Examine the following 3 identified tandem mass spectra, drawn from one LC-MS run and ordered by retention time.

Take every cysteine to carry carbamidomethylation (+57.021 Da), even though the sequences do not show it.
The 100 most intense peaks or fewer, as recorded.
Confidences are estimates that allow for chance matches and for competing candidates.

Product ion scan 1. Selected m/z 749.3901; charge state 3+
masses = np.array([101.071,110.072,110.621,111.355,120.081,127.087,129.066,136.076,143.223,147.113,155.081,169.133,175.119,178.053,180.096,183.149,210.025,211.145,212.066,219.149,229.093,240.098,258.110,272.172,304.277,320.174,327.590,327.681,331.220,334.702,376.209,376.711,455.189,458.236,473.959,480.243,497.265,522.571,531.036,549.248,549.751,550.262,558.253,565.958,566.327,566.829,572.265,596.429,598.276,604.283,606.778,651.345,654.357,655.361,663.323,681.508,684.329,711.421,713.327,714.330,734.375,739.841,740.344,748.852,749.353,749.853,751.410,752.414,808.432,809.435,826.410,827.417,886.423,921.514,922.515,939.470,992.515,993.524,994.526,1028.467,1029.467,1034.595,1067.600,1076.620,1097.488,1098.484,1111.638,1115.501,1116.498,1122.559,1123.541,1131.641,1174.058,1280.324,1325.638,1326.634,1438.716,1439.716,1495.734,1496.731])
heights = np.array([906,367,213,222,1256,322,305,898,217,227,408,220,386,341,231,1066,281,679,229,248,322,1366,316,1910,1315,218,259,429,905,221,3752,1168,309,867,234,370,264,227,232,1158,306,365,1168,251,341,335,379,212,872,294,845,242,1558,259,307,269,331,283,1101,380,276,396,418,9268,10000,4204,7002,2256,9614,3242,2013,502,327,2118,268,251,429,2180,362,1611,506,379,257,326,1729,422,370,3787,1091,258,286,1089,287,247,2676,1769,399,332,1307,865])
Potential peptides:
1. RETYYLSDSPLLGPPVGEPR, firm
Precursor error: +4.7 ppm
Protein match: G2 and S phase-expressed protein 1 (GTSE1, Q9NYZ3)
Peak identities:
* 175.119 = y1
* 272.172 = y2
* 458.236 = y4
* 654.357 = y6
* 327.681 = y6 2+
* 751.410 = y7
* 376.209 = y7 2+
* 808.432 = y8
* 921.514 = y9
* 1034.595 = y10
* 566.327 = y11 2+
* 550.262 = b4
* 713.327 = b5
* 826.410 = b6
* 1028.467 = b8
* 1115.501 = b9
* 558.253 = b9 2+
* 606.778 = b10 2+
* 1325.638 = b11
* 663.323 = b11 2+
* 1438.716 = b12
* 1495.734 = b13
* 1097.488 = b9-H2O
* 549.248 = b9-H2O 2+
* 127.087 = internal-GP-CO
* 155.081 = internal-GP
* 183.149 = internal-PL-CO
* 211.145 = internal-PL
* 480.243 = internal-PPVGE
* 136.076 = imm Y
* 376.711 = y7 2+ iso1
* 549.751 = b9-H2O 2+ iso1
* 566.829 = y11 2+ iso1
* 655.361 = y6 iso1
* 714.330 = b5 iso1
* 752.414 = y7 iso1
* 809.435 = y8 iso1
* 827.417 = b6 iso1
* 922.515 = y9 iso1
* 1029.467 = b8 iso1
* 1098.484 = b9-H2O iso1
* 1116.498 = b9 iso1
* 1326.634 = b11 iso1
* 1439.716 = b12 iso1
* 1496.731 = b13 iso1

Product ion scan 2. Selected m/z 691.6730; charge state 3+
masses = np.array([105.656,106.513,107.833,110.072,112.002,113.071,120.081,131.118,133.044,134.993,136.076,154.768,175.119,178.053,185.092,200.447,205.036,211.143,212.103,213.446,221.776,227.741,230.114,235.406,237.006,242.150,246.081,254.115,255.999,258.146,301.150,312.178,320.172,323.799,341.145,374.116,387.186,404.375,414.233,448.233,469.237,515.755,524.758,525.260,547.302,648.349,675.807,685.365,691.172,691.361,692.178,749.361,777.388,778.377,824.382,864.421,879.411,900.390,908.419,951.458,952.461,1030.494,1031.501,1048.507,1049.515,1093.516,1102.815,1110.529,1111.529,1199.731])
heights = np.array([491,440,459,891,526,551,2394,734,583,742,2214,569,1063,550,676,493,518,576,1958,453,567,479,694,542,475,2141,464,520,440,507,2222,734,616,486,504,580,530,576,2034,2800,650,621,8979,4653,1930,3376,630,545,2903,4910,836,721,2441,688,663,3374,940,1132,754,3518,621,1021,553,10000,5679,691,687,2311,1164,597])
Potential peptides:
1. ASAALYDFSVPSSETVICR, firm
Precursor error: +4.2 ppm
Protein match: Krueppel-like factor 10 (KLF10, Q13118)
Peak identities:
* 175.119 = y1
* 448.233 = y3
* 547.302 = y4
* 648.349 = y5
* 777.388 = y6
* 864.421 = y7
* 951.458 = y8
* 1048.507 = y9
* 524.758 = y9 2+
* 230.114 = b3
* 301.150 = b4
* 414.233 = b5
* 1030.494 = y9-H2O
* 515.755 = y9-H2O 2+
* 212.103 = b3-H2O
* 908.419 = b9-H2O
* 185.092 = internal-PS
* 120.081 = imm F
* 133.044 = imm C(cam)
* 136.076 = imm Y
* 525.260 = y9 2+ iso1
* 952.461 = y8 iso1
* 1031.501 = y9-H2O iso1
* 1049.515 = y9 iso1

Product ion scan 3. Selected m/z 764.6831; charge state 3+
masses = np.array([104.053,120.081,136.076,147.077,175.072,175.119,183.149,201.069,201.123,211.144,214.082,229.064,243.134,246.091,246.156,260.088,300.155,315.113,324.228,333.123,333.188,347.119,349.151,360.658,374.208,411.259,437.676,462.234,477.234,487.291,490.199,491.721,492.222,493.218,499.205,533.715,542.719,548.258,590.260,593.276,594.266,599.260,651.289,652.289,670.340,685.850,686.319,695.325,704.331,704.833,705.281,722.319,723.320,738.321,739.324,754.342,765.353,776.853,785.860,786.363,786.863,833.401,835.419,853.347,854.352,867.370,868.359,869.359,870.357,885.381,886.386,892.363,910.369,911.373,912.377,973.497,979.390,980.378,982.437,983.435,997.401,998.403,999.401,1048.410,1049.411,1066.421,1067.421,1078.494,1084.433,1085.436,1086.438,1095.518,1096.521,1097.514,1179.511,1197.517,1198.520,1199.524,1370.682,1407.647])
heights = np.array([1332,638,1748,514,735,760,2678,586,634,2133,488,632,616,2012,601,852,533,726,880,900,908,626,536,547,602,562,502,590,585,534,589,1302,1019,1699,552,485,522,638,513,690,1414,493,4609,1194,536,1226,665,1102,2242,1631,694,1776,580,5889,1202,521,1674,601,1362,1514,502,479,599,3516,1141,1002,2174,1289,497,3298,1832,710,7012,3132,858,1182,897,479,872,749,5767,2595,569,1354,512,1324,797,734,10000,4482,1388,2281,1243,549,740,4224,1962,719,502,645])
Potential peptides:
1. MNSFLEYPILSSGDSGTCSAR, firm
Precursor error: +3.3 ppm
Protein match: Homeobox protein Hox-A1 (HOXA1, P49639)
Peak identities:
* 175.119 = y1
* 246.156 = y2
* 333.188 = y3
* 493.218 = y4
* 594.266 = y5
* 651.289 = y6
* 738.321 = y7
* 853.347 = y8
* 910.369 = y9
* 997.401 = y10
* 499.205 = y10 2+
* 1084.433 = y11
* 542.719 = y11 2+
* 1197.517 = y12
* 599.260 = y12 2+
* 1407.647 = y14
* 704.331 = y14 2+
* 785.860 = y15 2+
* 246.091 = b2
* 333.123 = b3
* 593.276 = b5
* 722.319 = b6
* 885.381 = b7
* 982.437 = b8
* 1095.518 = b9
* 360.658 = y7-H2O 2+
* 892.363 = y9-H2O
* 979.390 = y10-H2O
* 980.378 = y10-NH3
* 490.199 = y10-H2O 2+
* 1066.421 = y11-H2O
* 533.715 = y11-H2O 2+
* 1179.511 = y12-H2O
* 590.260 = y12-H2O 2+
* 695.325 = y14-H2O 2+
* 776.853 = y15-H2O 2+
* 229.064 = b2-NH3
* 315.113 = b3-H2O
* 867.370 = b7-H2O
* 868.359 = b7-NH3
* 1078.494 = b9-NH3
* 147.077 = internal-SS-CO
* 175.072 = internal-SS
* 183.149 = internal-PI-CO
* 201.123 = internal-LS
* 211.144 = internal-PI
* 243.134 = internal-LE
* 260.088 = internal-SGD
* 324.228 = internal-PIL
* 347.119 = internal-SSGD
* 349.151 = internal-NSF
* 374.208 = internal-YPI
* 411.259 = internal-PILS
* 462.234 = internal-NSFL
* 477.234 = internal-SFLE
* 487.291 = internal-YPIL
* 104.053 = imm M
* 120.081 = imm F
* 136.076 = imm Y
* 652.289 = y6 iso1
* 704.833 = y14 2+ iso1
* 723.320 = b6 iso1
* 739.324 = y7 iso1
* 786.363 = y15 2+ iso1
* 786.863 = y15 2+ iso2
* 854.352 = y8 iso1
* 869.359 = b7-NH3 iso1
* 870.357 = b7-NH3 iso2
* 886.386 = b7 iso1
* 911.373 = y9 iso1
* 912.377 = y9 iso2
* 983.435 = b8 iso1
* 998.403 = y10 iso1
* 999.401 = y10 iso2
* 1067.421 = y11-H2O iso1
* 1085.436 = y11 iso1
* 1086.438 = y11 iso2
* 1096.521 = b9 iso1
* 1198.520 = y12 iso1
* 1199.524 = y12 iso2

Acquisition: Sample organism: Homo sapiens. Sample conditions: strain: U2OS; material: cells; method: Q Exactive HF; fraction: F4. Enzyme: trypsin. Peptide fragmentation: HCD.